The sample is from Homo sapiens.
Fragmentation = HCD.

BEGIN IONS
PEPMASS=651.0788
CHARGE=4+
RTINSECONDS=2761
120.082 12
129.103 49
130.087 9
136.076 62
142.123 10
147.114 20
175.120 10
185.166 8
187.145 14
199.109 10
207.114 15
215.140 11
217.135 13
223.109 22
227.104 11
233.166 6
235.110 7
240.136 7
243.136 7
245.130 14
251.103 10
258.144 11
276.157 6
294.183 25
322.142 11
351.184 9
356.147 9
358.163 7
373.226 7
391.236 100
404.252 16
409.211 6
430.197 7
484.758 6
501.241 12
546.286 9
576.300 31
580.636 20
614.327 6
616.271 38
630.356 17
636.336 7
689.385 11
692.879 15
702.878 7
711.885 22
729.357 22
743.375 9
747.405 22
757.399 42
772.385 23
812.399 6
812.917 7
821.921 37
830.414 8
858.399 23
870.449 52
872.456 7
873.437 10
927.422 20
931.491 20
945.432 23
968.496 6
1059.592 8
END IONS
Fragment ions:
- 147.114: y1 +K
- 276.157: y2 +E
- 404.252: y3 +K
- 576.300: y5 +GD
- 689.385: y6 +I
- 931.491: y8 +NQ
- 1059.592: y9 +K
- 630.356: y11 2+ +SL
- 711.885: y12 2+ +Y
- 747.405: y13 2+ +A
- 872.456: y15 2+ +SY
- 616.271: b5
- 729.357: b6 +L
- 858.399: b7 +E
- 945.432: b8 +S
- 129.103: y1-H2O
- 130.087: y1-NH3
- 258.144: y2-H2O
- 702.878: y12-H2O 2+
- 235.110: b4-H2O 2+
- 927.422: b8-H2O
- 322.142: internal SYA
- 430.197: internal GDKE
- 501.241: internal TRNE
- 136.076: imm(Y)
Best candidate: DTRNELESYAYSLKNQIGDKEK (0.99)
PTMs: none
Formula: C111H177N31O41
Calculated mass: 2600.2718 Da
Mass error: +5.5 ppm
Explained intensity: 44%
Bond coverage: 14 of 21
From protein: Endoplasmic reticulum chaperone BiP (HSPA5, P11021)
Protein positions: 560-581
Order taken from the database: D1-E5, S12-L13, N15-Q16, G18-D19